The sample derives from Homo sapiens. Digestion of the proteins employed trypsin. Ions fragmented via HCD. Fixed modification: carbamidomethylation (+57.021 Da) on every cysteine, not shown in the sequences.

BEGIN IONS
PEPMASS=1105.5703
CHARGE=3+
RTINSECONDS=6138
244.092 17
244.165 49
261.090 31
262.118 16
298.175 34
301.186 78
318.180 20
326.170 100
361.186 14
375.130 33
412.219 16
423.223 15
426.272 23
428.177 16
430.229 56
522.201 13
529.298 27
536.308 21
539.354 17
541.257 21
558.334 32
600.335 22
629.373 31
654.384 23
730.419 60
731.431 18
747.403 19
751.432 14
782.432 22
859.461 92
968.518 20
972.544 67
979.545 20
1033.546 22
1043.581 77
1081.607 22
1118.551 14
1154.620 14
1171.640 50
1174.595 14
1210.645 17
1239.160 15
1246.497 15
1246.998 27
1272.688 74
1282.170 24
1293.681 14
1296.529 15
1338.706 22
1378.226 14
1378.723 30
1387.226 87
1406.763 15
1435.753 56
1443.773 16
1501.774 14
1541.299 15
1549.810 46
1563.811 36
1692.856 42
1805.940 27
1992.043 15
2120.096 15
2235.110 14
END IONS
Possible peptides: {"SQPDLPISKIDQWLEQYTQAIETAGRTPK selected as M+1": 0.90}
Chemical formula: C147H233N39O48 | Share of listed intensity explained: 67% | Residues whose order the peaks leave open: S1-Q2, P3-D4, S8-K9, D11-W13, G25-T27, P28-K29
Labelled peaks:
244.165 y2
558.334 y5
629.373 y6
730.419 y7
859.461 y8
972.544 y9
1043.581 y10
1171.640 y11
1272.688 y12
1435.753 y13
1563.811 y14
1692.856 y15
1805.940 y16
2235.110 y19
1174.595 y20²⁺
1282.170 y22²⁺
1338.706 y23²⁺
1387.226 y24²⁺
1443.773 y25²⁺
1549.810 y27²⁺
1033.546 y27³⁺
428.177 b4
541.257 b5
1154.620 y11-NH3
1378.226 y24-H2O²⁺
1378.723 y24-NH3²⁺
1541.299 y27-NH3²⁺
244.092 internal DQ
298.175 internal PIS
326.170 internal PDL
423.223 internal PDLP
426.272 internal PISK
536.308 internal PDLPI
539.354 internal PISKI
654.384 internal PISKID